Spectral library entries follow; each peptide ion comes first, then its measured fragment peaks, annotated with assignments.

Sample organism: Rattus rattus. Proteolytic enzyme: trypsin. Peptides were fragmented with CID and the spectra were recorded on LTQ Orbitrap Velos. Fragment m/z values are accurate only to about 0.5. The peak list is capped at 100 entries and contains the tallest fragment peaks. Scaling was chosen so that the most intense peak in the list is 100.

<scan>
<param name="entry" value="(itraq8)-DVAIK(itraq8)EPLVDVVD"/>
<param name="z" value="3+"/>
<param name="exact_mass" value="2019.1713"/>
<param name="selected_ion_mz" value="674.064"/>
<MZ>215.10 219.24 233.15 314.28 413.25 420.35 425.29 447.26 451.43 492.45 496.38 519.37 524.24 525.54 546.34 554.32 563.90 568.38 569.04 580.42 587.64 590.43 591.48 592.72 596.96 598.30 604.36 605.31 620.79 623.39 624.41 629.43 630.10 633.05 633.97 635.49 637.68 681.61 694.87 703.47 715.89 735.94 738.22 739.09 742.54 744.66 751.37 752.23 756.51 757.54 758.57 768.57 769.55 778.70 787.76 788.63 791.66 792.63 793.54 818.15 836.29 845.07 845.79 858.78 859.60 868.45 885.53 886.50 887.72 894.83 895.67 897.09 900.77 901.83 906.51 944.33 945.29 953.58</MZ>
<ab>1 1 7 3 1 2 3 3 1 2 1 2 2 7 2 2 26 18 5 2 13 5 1 2 41 1 1 2 3 2 1 2 25 46 3 1 1 1 4 3 1 1 14 1 1 3 1 2 13 5 1 2 1 1 33 5 1 1 1 1 1 36 29 9 2 1 5 3 1 100 13 1 2 3 1 3 2 1</ab>
<annotation>"" "" "y2" "y3-H2O" "" "" "" "y4" "" "" "" "b2" "" "" "" "" "" "b5++" "" "" "" "b3" "b3 13C" "" "" "" "" "" "" "" "" "" "" "b6++" "" "" "" "" "" "b4" "" "" "b8++" "" "" "" "" "" "y7" "y7 13C" "" "" "" "" "b9++" "" "" "" "" "" "" "b10++" "" "" "" "" "y8" "y8 13C" "" "b11++" "" "" "" "" "" "b12++" "" ""</annotation>
</scan>
Match confidence: very strong, 99%

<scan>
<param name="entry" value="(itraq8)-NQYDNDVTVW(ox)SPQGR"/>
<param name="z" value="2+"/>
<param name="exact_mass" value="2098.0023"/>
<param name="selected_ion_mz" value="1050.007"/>
<MZ>301.36 329.33 369.21 370.32 380.33 384.30 390.38 415.27 419.41 420.31 457.35 526.41 528.19 544.38 547.31 583.32 654.50 665.31 682.44 683.53 684.65 692.55 694.38 710.48 716.33 728.36 729.48 746.29 747.61 781.27 825.44 826.31 838.86 845.53 846.60 849.88 864.52 866.63 867.56 887.62 903.55 914.62 922.54 930.56 939.55 940.54 946.51 947.59 957.60 997.74 1005.51 1018.37 1046.15 1054.62 1055.49 1153.66 1154.57 1160.63 1193.52 1209.66 1217.80 1226.78 1237.56 1254.60 1274.69 1275.68 1276.74 1316.89 1318.69 1333.92 1335.70 1336.76 1337.73 1353.70 1354.76 1359.97 1371.75 1372.59 1389.64 1391.45 1494.79 1535.90 1540.06 1552.74 1553.63 1555.95 1625.83 1642.91 1647.92 1663.76 1664.68 1776.91 1794.98 1795.94 1796.74 1882.07 1907.19 1939.96 1955.97 1959.48</MZ>
<ab>13 16 19 21 14 31 17 11 13 50 31 17 12 16 28 23 12 24 100 62 17 18 12 34 12 56 14 86 31 11 92 49 13 20 30 12 15 41 19 19 19 13 13 15 22 15 51 20 15 13 28 30 18 55 21 20 17 47 16 26 15 11 23 62 97 97 12 12 13 16 37 31 19 49 19 24 20 17 17 13 17 15 11 57 27 46 43 16 20 13 26 15 63 73 17 16 15 25 13 15</ab>
<annotation>"" "" "" "" "" "" "" "" "b1" "" "y4" "" "" "y5" "b2" "" "" "" "a3" "" "" "" "" "b3" "" "y6-H2O" "y6-H2O 13C" "y6" "" "" "b4" "b4 13C" "" "y7" "" "" "" "" "" "" "" "" "b5-NH3" "" "b5" "b5 13C" "y8" "y8 13C" "" "" "" "" "" "b6" "b6 13C" "b7" "b7 13C" "y10" "" "" "" "" "b8-NH3" "b8" "y11" "y11 13C" "" "" "" "" "b9-H2O" "b9-H2O 13C" "" "b9" "b9 13C" "" "" "" "y12" "" "" "" "" "y13" "y13 13C" "" "" "b11" "" "y14-NH3" "" "" "" "" "" "" "" "" "" ""</annotation>
</scan>
Match confidence: strong, 90%

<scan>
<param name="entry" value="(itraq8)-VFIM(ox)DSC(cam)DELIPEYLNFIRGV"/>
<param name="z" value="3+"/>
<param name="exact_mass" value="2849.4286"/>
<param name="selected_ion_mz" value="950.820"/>
<MZ>376.41 404.39 405.35 491.54 551.34 596.05 604.41 605.03 636.56 664.53 665.55 688.53 717.75 723.17 747.57 773.23 782.26 783.18 787.37 788.18 811.82 812.70 825.63 829.89 830.67 839.69 844.27 845.18 862.63 863.60 886.74 900.84 901.75 919.74 923.88 924.81 926.64 954.45 963.38 964.28 965.72 981.63 1020.87 1021.72 1033.72 1034.65 1051.71 1052.68 1053.71 1062.34 1063.27 1093.91 1094.70 1118.82 1119.76 1147.74 1148.78 1150.87 1164.80 1165.75 1183.91 1190.75 1191.97 1192.84 1193.69 1195.68 1207.70 1208.69 1209.72 1224.45 1225.41 1226.62 1233.28 1241.91 1242.88 1265.32 1273.92 1274.65 1275.30 1283.86 1284.91 1285.79 1288.59 1289.48 1307.46 1316.87 1320.93 1321.92 1322.94 1339.41 1353.66 1354.85 1355.74 1417.71 1466.73 1563.86 1579.83 1580.74 1643.80 1644.90</MZ>
<ab>8 44 5 12 24 6 16 13 6 24 7 5 17 17 8 18 63 16 12 10 7 8 8 4 6 5 35 10 29 13 7 30 10 5 8 4 9 5 67 32 5 6 12 5 11 6 89 44 13 31 12 7 15 15 11 7 5 9 8 6 7 40 60 100 16 4 21 12 5 59 24 5 8 84 37 5 33 20 13 6 11 6 13 8 8 9 8 14 8 5 8 11 5 5 8 6 8 4 9 5</ab>
<annotation>"a1" "b1" "b1 13C" "y8++" "b2" "" "y10++" "" "a3" "b3" "b3 13C" "y6-NH3" "y12++" "" "" "y13-H2O++" "y13++" "" "" "" "" "" "" "" "" "y14++" "" "" "" "" "" "" "" "y15++" "" "" "b5" "" "y16++" "" "" "y8" "y17++" "" "" "" "" "" "" "" "" "" "" "" "" "" "" "y19++" "" "" "" "" "" "" "" "" "y10" "y10 13C" "" "y20++" "" "" "" "" "" "" "" "" "" "" "" "" "b8" "b8 13C" "" "" "y11" "" "" "" "" "" "" "b9" "" "" "" "" "b11" "b11 13C"</annotation>
</scan>
Match confidence: very strong, 99%